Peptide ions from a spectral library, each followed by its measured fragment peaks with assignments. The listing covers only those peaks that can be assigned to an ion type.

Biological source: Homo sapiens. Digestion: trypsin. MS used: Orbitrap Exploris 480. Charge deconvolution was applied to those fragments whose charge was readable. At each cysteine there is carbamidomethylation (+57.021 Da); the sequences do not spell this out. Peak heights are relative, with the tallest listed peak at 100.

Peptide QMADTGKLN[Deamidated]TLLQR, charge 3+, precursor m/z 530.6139
175.120 = 24% = y(1); 416.264 = 26% = y(3); 630.394 = 64% = y(5); 745.422 = 100% = y(6); 858.510 = 63% = y(7)
942.439 = 27% = b(9)-H2O; 1126.662 = 11% = y(10)-H2O; 1144.674 = 46% = y(10); 1241.694 = 17% = y(11)-H2O; 1312.721 = 18% = y(12)-H2O
1330.742 = 76% = y(12); 1461.783 = 21% = y(13)
Estimated confidence: 0.99